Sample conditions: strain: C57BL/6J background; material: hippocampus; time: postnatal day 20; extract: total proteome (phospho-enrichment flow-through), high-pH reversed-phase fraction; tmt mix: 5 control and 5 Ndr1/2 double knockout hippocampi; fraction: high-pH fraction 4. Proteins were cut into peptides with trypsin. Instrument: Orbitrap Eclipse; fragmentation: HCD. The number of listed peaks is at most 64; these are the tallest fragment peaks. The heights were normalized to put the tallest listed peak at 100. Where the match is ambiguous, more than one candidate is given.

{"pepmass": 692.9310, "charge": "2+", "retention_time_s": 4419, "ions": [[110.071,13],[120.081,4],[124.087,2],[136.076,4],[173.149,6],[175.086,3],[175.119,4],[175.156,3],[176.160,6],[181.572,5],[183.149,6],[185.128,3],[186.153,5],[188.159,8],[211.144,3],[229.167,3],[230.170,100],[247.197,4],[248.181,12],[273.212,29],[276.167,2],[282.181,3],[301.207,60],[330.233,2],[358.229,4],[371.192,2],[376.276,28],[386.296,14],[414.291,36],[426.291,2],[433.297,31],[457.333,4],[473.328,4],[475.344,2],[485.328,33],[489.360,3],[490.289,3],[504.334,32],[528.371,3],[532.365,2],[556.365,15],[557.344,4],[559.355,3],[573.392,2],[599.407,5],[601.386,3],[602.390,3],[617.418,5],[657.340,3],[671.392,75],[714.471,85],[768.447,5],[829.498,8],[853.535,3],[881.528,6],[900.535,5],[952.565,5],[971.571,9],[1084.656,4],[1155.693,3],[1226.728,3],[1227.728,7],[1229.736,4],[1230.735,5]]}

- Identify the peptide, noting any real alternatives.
  [TMT6plex]-AIAADPIAGK[TMT6plex]
Match confidence: near certain

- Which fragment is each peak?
  183.149  PI-CO internal
185.128  IA internal
211.144  PI internal
230.170  intact tag
273.212  a1
282.181  PIA internal
301.207  b1
371.192  IAAD internal
376.276  y1
386.296  a2
414.291  b2
433.297  y2
457.333  a3
485.328  b3
504.334  y3
528.371  a4
556.365  b4
599.407  y4-H2O
617.418  y4
671.392  b5
714.471  y5
768.447  b6
829.498  y6
853.535  a7
881.528  b7
900.535  y7
952.565  b8
971.571  y8
1084.656  y9

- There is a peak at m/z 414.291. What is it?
  m/z 414.291 = b2; the first 2 residues (AI), charge 1+.

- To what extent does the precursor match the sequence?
  By calculation the m/z is 692.9318, which means an error of -1.2 ppm.

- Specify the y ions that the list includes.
  y1, y2, y3, y4, y5, y6, y7, y8 and y9.

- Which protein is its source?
  Low-density lipoprotein receptor-related protein 1B (Lrp1b, Q9JI18), residues 330 to 339.